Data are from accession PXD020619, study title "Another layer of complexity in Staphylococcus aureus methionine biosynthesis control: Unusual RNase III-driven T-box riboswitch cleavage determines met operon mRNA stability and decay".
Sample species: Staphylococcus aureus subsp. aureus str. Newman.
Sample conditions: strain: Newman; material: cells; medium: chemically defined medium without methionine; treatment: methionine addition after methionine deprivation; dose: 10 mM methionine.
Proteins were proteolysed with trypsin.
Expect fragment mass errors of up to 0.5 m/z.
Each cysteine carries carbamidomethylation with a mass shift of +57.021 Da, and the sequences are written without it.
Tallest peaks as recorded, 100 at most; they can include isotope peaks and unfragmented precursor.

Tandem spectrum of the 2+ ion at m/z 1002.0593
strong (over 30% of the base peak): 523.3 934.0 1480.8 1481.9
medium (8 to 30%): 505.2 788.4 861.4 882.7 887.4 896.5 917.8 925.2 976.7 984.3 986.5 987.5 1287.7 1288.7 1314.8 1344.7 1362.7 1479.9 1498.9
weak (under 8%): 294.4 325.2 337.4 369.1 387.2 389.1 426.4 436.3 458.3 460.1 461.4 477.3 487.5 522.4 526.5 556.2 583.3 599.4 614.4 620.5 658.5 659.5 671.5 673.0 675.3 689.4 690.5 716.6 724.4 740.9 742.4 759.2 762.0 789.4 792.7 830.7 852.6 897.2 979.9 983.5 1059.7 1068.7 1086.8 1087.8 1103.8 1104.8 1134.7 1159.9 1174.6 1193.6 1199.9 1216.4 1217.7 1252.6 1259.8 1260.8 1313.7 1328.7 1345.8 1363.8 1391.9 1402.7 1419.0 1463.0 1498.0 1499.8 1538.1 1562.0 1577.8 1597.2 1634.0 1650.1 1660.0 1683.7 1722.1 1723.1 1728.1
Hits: {"APIGR[Label:13C(6)15N(4)]PSPMSPWGK[Label:13C(6)15N(2)]PTLGK[Label:13C(6)15N(2)]": "very high, 99%"}
Theoretical neutral mass: 2002.1033 Da | Mass error: +0.4 ppm | Intensity explained: 57% | Bonds covered: 11 of 18 | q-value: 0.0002 | Protein: Large ribosomal subunit protein uL2 (rplB, A6QJ89) | Organism: Staphylococcus aureus | Stretches of unproven order: A1-I3, G4-R5, P6-S7, P8-M9, S10-W12
Labelled peaks: 1480.8 is b14, 1481.9 is b14 M+1, 523.3 is y5, 925.2 is b18++, 896.5 is b17++, 861.4 is y16++, 1344.7 is b13, 1287.7 is b12, 505.2 is b5, 1498.9 is y14, 986.5 is b10-H2O, 976.7 is a10, 1288.7 is b12 M+1, 1314.8 is y12, 987.5 is b10-H2O M+1, 1345.8 is b13 M+1, 689.4 is b7, 487.5 is b5-H2O, 716.6 is y7, 1499.8 is y14 M+1, 325.2 is y3, 671.5 is b7-H2O, 659.5 is y6, 1722.1 is y16, 1259.8 is a12, 1723.1 is y16 M+1, 1086.8 is y10, 426.4 is y4, 690.5 is b7 M+1, 1577.8 is b15, 1087.8 is y10 M+1, 1068.7 is y10-H2O